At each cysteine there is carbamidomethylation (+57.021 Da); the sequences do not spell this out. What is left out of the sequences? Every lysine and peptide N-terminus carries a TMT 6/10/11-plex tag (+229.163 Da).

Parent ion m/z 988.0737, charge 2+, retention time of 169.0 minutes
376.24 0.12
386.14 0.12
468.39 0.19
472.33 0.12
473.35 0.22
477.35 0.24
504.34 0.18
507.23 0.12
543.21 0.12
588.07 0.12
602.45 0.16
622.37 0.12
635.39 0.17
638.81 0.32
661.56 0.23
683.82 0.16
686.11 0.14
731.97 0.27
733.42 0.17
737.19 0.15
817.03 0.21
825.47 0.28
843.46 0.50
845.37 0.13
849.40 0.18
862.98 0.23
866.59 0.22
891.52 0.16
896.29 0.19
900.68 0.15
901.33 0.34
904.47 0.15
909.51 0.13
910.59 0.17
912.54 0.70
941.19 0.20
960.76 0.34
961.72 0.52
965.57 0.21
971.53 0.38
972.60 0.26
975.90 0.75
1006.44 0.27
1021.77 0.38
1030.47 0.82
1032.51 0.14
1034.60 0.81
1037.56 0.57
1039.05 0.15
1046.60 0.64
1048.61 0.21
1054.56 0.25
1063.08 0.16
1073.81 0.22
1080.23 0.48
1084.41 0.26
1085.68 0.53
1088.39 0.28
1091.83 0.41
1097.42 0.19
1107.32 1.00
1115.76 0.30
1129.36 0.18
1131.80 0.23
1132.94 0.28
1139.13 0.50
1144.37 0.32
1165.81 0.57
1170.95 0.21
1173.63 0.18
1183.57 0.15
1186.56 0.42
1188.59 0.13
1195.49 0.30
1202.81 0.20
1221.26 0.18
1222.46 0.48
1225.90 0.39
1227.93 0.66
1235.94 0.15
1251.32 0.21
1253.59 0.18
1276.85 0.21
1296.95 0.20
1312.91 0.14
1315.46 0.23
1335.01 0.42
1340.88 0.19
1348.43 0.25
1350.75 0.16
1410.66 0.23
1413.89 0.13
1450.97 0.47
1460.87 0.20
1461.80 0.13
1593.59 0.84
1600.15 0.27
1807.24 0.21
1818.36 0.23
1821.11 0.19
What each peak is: no ion series assigned
Potential peptides: no peptide assigned
Neutral mass: 1974.133 Da

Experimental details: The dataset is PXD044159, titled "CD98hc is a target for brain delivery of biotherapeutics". Organism of origin: Homo sapiens. Enzymatic digestion was performed using trypsin. Instrument used: Orbitrap Fusion. Fragmentation used: CID. Fragment masses are of low resolution, good to about 0.5 m/z.